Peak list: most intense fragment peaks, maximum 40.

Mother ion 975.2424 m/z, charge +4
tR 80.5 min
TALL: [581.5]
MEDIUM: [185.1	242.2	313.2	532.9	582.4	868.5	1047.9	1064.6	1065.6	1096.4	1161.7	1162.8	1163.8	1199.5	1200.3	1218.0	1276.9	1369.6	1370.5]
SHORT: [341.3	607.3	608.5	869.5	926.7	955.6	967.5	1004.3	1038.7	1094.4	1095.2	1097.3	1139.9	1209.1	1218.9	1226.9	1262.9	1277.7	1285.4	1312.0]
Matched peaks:
607.3 y5
868.5 y7 +C(+57.02)T
967.5 y8 +V
1064.6 y9 +P
532.9 y9²⁺
1161.7 y10 +P
581.5 y10²⁺
185.1 b2 +AL
242.2 b3 +G
341.3 b4 +V
1096.4 b20²⁺
1139.9 b21²⁺ +S
1312.0 b25²⁺
1369.6 b26²⁺ +D
313.2 a4
1047.9 y19-H2O²⁺ or y19-NH3²⁺
869.5 y7 isotope
1065.6 y9 isotope
1162.8 y10 isotope
Call: ALGVPLPYHSASRPLQVC(+57.02)PFSSSVADPPVC(+57.02)TPAYTR
Match confidence: 0.90
Mods: carbamidomethylation on C18 and carbamidomethylation on C30
Molecular formula: C174H269N47O51S2
Error: +1.6 ppm
Cleavages seen: 11 of 35
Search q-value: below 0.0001
Source protein: Uncharacterized protein (TGME49_240510, S8GFU2)
Location: 60-95
Protein's organism: Toxoplasma gondii
Order not shown by the fragments: A1-L2, P5-F20, S22-A25, C30-T31, P32-R36

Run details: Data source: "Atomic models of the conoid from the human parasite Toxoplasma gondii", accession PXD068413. Organism of origin: Toxoplasma gondii. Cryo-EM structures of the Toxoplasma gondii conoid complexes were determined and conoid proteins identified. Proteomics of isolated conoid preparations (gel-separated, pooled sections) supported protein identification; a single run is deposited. Isolated conoid preparation run on 12% Bis-Tris SDS-PAGE, lanes cut into three sections and pooled, in-gel trypsin digestion; 2 h gradient on C18 CSH nanocolumn, Orbitrap Eclipse OT-IT-HCD. Digestion of the proteins employed trypsin. Spectra were acquired on Orbitrap Eclipse. MS2 resolution: low (0.5 m/z tolerance).